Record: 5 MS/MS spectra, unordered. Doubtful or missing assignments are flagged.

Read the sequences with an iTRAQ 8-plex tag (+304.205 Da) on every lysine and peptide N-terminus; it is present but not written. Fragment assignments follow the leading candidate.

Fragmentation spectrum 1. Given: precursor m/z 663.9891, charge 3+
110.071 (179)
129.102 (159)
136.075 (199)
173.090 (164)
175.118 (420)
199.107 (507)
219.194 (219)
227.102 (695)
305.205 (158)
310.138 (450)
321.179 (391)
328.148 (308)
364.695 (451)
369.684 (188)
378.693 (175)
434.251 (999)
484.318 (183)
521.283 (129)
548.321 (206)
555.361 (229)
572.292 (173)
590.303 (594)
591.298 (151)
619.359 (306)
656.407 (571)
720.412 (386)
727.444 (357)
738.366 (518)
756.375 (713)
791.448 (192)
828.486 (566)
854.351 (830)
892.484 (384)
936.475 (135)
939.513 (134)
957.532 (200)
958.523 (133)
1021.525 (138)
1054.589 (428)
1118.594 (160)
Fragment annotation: 175.118 (y1), 548.321 (y4), 619.359 (y5), 720.412 (y6), 791.448 (y7), 892.484 (y8), 1021.525 (y9), 1118.594 (y10), 434.251 (b1), 521.283 (b2), 555.361 (y5-CH4SO), 656.407 (y6-CH4SO), 727.444 (y7-CH4SO), 828.486 (y8-CH4SO), 957.532 (y9-CH4SO), 1054.589 (y10-CH4SO), 590.303 (b3-H3PO4), 854.351 (b5-H2O), 310.138 (internal PQ[Deamidated]T-H2O), 328.148 (internal PQ[Deamidated]T)
Likeliest peptide: ESS[Phospho]PSPQ[Deamidated]TATALLM[Oxidation]R
Estimated probability: 45%
Also possible: ESS[Phospho]PSPQTATALLM[Oxidation]R selected as M+1 - 35%; ESSPS[Phospho]PQTATALLM[Oxidation]R selected as M+1 - 5%
Organism: Phaeodactylum tricornutum

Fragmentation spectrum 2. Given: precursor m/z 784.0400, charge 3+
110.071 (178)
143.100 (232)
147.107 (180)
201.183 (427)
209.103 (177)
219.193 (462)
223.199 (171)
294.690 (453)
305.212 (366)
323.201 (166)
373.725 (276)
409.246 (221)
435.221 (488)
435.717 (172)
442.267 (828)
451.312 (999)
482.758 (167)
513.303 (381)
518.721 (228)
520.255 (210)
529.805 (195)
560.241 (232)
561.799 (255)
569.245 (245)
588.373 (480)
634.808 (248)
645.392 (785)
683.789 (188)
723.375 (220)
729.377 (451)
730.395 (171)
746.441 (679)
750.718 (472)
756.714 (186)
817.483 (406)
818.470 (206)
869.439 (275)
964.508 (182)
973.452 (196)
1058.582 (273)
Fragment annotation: 451.312 (y1), 588.373 (y2), 294.690 (y2++), 645.392 (y3), 323.201 (y3++), 746.441 (y4), 373.725 (y4++), 817.483 (y5), 409.246 (y5++), 964.508 (y6), 482.758 (y6++), 561.799 (y8++), 442.267 (b1), 513.303 (b2), 729.377 (b4), 1058.582 (y8-CH4SO), 869.439 (b6-H3PO4), 435.221 (b6-H3PO4++), 518.721 (b7-H2O++), 569.245 (b8-H2O++), 683.789 (b11-H2O++), 750.718 (precursor-H3PO4+++), 110.071 (H immonium), 305.212 (cleaved tag)
Likeliest peptide: HATDS[Phospho]ASTAGTM[Oxidation]ATGHK selected as M+2
Estimated probability: 85%
Also possible: HATDSAS[Phospho]TAGTM[Oxidation]ATGHK selected as M+2 - 5%
Bond coverage: 10 of 16
Organism: Phaeodactylum tricornutum

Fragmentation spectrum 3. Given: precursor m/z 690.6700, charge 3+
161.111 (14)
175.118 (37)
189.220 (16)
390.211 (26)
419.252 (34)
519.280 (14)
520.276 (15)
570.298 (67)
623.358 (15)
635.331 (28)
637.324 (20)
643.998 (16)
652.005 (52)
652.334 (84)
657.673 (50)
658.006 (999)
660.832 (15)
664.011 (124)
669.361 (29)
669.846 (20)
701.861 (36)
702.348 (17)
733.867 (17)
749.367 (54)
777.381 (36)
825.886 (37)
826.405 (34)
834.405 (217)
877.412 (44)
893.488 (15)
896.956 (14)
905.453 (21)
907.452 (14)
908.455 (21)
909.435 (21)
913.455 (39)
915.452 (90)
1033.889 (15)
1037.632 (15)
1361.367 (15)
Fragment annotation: 175.118 (y1), 390.211 (y3), 660.832 (y11++), 825.886 (y14++), 419.252 (b1), 635.331 (b3), 749.367 (b4), 570.298 (y5-H3PO4), 915.452 (b6-H2O), 657.673 (precursor-H3PO4+++), 658.006 (precursor-H3PO4+++ isotope)
Likeliest peptide: NSENPSLARQPT[Phospho]NTR selected as M+1
Estimated probability: 40%
Also possible: NSENPS[Phospho]LARQPTNTR selected as M+1 - 25%

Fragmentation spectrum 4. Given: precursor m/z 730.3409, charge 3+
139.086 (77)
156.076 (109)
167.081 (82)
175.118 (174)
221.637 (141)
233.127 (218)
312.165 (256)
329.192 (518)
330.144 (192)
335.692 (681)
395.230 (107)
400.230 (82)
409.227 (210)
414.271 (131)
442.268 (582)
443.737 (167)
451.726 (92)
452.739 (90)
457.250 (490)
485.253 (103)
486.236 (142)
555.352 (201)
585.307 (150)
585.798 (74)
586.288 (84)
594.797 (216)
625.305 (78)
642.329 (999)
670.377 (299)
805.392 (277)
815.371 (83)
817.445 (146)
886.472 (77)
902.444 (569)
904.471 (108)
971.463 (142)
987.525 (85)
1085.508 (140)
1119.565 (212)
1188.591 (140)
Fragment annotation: 175.118 (y1), 329.192 (y3), 400.230 (y4), 457.250 (y5), 585.307 (y6), 642.329 (y7), 805.392 (y8), 902.444 (y9), 451.726 (y9++), 442.268 (b1), 221.637 (b1++), 555.352 (b2), 670.377 (b3), 335.692 (b3++), 817.445 (b4), 409.227 (b4++), 904.471 (b5), 452.739 (b5++), 1119.565 (b7), 312.165 (y3-NH3), 625.305 (y7-NH3), 971.463 (y10-H3PO4), 486.236 (y10-H3PO4++), 1085.508 (y11-H3PO4), 886.472 (b5-H2O), 443.737 (b5-H2O++), 987.525 (b6-H2O), 1188.591 (b8-H3PO4), 594.797 (b8-H3PO4++), 414.271 (a1)
Likeliest peptide: HIDFSTNS[Phospho]PYGQGAPGR selected as M+1
Estimated probability: 99%
Bond coverage: 14 of 16
Organism: Phaeodactylum tricornutum

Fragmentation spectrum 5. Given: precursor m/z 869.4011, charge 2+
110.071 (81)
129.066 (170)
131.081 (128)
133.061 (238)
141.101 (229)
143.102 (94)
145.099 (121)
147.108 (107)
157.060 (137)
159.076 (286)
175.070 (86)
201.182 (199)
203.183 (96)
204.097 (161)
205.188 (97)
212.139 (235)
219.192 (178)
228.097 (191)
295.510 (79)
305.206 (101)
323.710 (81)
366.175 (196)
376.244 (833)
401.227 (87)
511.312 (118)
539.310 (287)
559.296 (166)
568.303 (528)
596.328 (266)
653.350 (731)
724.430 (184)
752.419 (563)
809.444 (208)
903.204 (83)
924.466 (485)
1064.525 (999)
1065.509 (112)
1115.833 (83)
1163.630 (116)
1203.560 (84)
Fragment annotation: 133.061 (y2), 204.097 (y3), 376.244 (b1), 539.310 (b2), 596.328 (b3), 653.350 (b4), 752.419 (b5), 809.444 (b6), 924.466 (b7), 1064.525 (b9-H3PO4), 511.312 (a2), 129.066 (internal AG), 131.081 (internal SA-CO), 157.060 (internal SS-H2O), 159.076 (internal SA), 175.070 (internal SS)
Likeliest peptide: AYGGVGDAS[Phospho]VVSSAGG
Estimated probability: 70%
Also possible: AYGGVGDASVVS[Phospho]SAGG - 20%; AYGGVGDASVVSS[Phospho]AGG - 5%
Organism: Phaeodactylum tricornutum

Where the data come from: The biological source of the sample is Phaeodactylum tricornutum. Digestion was done with trypsin. The data come from LTQ Orbitrap Velos.